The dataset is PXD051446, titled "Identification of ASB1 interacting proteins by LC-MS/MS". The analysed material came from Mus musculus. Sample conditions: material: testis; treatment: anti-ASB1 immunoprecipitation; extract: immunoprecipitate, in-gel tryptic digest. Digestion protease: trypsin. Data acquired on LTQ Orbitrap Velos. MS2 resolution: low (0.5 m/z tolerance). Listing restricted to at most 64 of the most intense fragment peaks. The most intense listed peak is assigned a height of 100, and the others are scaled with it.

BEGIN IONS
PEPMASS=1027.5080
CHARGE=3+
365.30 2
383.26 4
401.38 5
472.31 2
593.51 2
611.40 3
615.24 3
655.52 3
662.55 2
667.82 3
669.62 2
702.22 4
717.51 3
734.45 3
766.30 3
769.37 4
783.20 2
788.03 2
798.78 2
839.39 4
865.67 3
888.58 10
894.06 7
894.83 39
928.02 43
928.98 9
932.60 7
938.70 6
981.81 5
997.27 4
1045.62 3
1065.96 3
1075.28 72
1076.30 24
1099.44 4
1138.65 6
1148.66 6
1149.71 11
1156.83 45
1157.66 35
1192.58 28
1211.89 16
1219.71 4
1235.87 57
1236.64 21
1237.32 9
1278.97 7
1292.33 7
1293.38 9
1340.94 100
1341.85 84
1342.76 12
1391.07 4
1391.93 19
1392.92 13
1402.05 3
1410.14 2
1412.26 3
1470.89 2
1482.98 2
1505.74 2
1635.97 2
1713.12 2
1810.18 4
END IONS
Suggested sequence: EAVTPLSAYPGDESVASHFALVTAYEDIK
Est. probability: 0.90
Other possibilities: nothing close
Mods: none
Intensity explained: 45%
Cleavages seen: 8 of 28
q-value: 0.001
Neutral mass: 3079.502 Da
Order not fixed by the main ion series: E1-V3, S7-A8, P10-V15, A16-V22, T23-K29
Assigned peaks: 1340.94 -> y25^2, 1075.28 -> y20^2, 1235.87 -> y23^2, 1156.83 -> y21^2, 928.02 -> y26^3, 888.58 -> y25-NH3^3 or y25-H2O^3, 1292.33 -> y24^2, 932.60 -> b9, 401.38 -> b4, 1391.07 -> y26^2, 769.37 -> b8, 383.26 -> b4-H2O, 839.39 -> y7, 611.40 -> b6, 783.20 -> y14^2